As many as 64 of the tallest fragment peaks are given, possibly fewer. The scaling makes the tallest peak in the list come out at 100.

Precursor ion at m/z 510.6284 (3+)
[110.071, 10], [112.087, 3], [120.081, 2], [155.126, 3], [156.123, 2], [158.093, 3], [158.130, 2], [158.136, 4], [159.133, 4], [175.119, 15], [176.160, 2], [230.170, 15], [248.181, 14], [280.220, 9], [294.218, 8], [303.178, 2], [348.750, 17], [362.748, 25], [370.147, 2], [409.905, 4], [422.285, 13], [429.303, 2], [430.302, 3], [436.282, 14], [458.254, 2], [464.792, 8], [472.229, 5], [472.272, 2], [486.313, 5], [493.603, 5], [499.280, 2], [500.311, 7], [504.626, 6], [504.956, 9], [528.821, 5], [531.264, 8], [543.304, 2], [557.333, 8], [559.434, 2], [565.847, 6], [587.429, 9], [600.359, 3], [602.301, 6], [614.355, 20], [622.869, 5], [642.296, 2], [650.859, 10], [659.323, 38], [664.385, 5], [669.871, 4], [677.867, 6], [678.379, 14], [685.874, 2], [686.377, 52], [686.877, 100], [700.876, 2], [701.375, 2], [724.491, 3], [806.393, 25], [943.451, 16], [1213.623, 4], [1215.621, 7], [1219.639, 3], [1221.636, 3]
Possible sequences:
1. (+229.16)-K(+229.16)HFGAGGNQR (near certain)
Modifications: a TMT 6/10/11-plex tag on the N-terminus and a TMT 6/10/11-plex tag on K1
Theoretical neutral mass: 1528.8628 Da
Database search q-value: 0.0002
Protein: Vacuolar protein sorting-associated protein 35 (VPS35, Q96QK1)
Protein positions: 515-524
Protein's organism: Homo sapiens
Residues the ladder does not order: none
Fragment matches:
110.07: immonium H
112.09: immonium R-NH3
120.08: immonium F
158.09: y_1-NH3
175.12: y_1
230.17: cleaved tag
294.22: b_1 2+
303.18: y_2
362.75: b_2 2+
436.28: b_3 2+
464.79: b_4 2+
472.23: y_9 2+
500.31: b_5 2+
504.63: parent-H2O 3+
504.96: parent-NH3 3+
528.82: b_6 2+
531.26: y_5
557.33: b_7 2+
559.43: a_1
587.43: b_1
602.30: y_6
614.36: b_8 2+
642.30: y_7-NH3
659.32: y_7
669.87: b_9-NH3 2+
678.38: b_9 2+
724.49: b_2
806.39: y_8
943.45: y_9

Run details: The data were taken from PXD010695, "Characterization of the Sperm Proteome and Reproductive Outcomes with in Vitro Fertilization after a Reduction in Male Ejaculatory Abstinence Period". The sample was sourced from Homo sapiens. Conditions of this sample: material: sperm from semen; clinical group: normal. Digestion was done with trypsin. Fragmentation: HCD; instrument: Orbitrap Fusion.